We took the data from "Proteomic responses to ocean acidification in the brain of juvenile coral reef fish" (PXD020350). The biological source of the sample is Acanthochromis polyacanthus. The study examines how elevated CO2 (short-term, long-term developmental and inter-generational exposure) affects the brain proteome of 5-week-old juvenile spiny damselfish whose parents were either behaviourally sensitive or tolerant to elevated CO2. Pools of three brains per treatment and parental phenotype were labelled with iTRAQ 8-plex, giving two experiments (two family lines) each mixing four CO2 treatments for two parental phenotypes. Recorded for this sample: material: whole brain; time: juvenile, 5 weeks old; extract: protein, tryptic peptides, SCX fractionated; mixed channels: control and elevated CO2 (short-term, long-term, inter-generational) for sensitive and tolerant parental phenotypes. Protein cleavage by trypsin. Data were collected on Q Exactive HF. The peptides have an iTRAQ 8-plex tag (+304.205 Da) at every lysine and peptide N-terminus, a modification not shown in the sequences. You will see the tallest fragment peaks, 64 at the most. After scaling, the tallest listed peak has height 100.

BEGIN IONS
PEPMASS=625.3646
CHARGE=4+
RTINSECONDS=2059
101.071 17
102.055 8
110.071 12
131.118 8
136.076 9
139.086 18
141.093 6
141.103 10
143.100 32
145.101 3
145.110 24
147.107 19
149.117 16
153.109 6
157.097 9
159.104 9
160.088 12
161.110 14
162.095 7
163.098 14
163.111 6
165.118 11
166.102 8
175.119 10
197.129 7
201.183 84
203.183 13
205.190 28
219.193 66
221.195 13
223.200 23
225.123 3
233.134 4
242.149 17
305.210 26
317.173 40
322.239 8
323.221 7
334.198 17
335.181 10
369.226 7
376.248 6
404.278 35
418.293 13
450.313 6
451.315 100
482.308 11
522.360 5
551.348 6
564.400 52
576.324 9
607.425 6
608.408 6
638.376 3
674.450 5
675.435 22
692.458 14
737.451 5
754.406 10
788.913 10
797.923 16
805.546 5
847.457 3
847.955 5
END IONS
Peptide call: VFSVLREENESVLQLK
Confidence in the match: 99%
Mods: only the fixed ones; Molecular formula: C98[13C]14H188N28[15N]2O33; Calculated mass: 2497.4365 Da; Mass error: -2.9 ppm; Share of listed intensity explained: 34%
Matched peaks:
m/z 101.071: imm(Q)
m/z 102.055: imm(E)
m/z 305.210: tag ion
m/z 404.278: b1
m/z 451.315: y1
m/z 551.348: b2
m/z 564.400: y2
m/z 638.376: b3
m/z 674.450: y3-H2O
m/z 675.435: y3-NH3
m/z 692.458: y3
m/z 737.451: b4
m/z 754.406: b10++
m/z 788.913: b11-H2O++
m/z 797.923: b11++
m/z 805.546: y4
m/z 847.457: b12++
m/z 847.955: b12++ M+1